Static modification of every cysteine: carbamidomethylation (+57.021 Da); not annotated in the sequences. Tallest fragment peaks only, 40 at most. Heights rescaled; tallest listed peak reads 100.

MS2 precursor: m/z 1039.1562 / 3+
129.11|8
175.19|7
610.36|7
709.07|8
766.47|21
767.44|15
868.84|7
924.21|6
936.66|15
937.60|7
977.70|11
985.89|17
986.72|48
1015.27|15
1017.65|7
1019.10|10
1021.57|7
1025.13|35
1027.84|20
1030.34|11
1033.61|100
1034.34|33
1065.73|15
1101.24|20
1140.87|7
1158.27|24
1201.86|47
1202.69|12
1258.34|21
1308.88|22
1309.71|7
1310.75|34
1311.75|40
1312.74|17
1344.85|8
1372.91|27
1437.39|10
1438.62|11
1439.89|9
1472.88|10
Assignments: none
Candidate peptides: no peptide assigned
Measured neutral mass: 3114.447 Da

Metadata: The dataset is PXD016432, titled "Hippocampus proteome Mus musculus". This sample is of Mus musculus origin. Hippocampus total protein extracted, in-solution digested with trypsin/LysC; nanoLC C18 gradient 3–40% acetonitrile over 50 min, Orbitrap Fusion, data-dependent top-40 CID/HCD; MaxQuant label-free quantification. Digestion protease: trypsin. MS instrument: Orbitrap Fusion ETD | fragmentation: HCD. Fragment masses are of low resolution, good to about 0.5 m/z.